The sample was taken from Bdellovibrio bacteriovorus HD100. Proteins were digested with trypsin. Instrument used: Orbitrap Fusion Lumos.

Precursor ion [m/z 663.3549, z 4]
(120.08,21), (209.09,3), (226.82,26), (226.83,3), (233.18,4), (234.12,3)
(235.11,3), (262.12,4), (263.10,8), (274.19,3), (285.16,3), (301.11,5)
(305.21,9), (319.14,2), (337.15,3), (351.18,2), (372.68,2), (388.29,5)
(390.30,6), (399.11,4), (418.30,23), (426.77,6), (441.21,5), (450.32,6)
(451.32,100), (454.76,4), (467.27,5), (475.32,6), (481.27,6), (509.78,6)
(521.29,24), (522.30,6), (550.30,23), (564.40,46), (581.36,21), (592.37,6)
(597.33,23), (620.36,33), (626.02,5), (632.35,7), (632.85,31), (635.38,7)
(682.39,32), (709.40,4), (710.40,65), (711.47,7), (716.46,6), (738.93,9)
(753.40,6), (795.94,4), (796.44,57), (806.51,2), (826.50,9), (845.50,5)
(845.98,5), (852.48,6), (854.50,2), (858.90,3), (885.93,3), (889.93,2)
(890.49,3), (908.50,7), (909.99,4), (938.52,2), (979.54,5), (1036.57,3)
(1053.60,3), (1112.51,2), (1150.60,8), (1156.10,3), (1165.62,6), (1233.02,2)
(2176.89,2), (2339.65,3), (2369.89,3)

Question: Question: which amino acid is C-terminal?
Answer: K = lysine.

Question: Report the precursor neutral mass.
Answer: Taking the proton mass 1.00728 off the m/z and then multiplying by 4 gives 2649.390 Da.

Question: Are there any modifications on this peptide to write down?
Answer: Yes, modified as follows: a TMTpro tag on the N-terminus and a TMTpro tag on K18.

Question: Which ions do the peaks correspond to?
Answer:
| m/z | ion |
|---|---|
| 451.32 | y1 |
| 564.40 | y2 |
| 711.47 | y3 |
| 826.50 | y4 |
| 418.30 | b1 |
| 581.36 | b2 |
| 710.40 | b3 |
| 908.50 | b5 |
| 979.54 | b6 |
| 1036.57 | b7 |
| 1150.60 | b8 |
| 890.49 | b5-H2O |
| 390.30 | a1 |
| 234.12 | NF-CO internal |
| 235.11 | FD-CO internal |
| 262.12 | NF internal |
| 263.10 | FD internal |
| 285.16 | GNI internal |
| 301.11 | DGQ internal |
| 441.21 | PTAGN internal |
| 120.08 | F immonium |
| 305.21 | whole tag |

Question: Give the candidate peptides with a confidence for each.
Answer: {"(tmtpro)-LYEPTAGNINFDGQDFLK(tmtpro)": "99%"}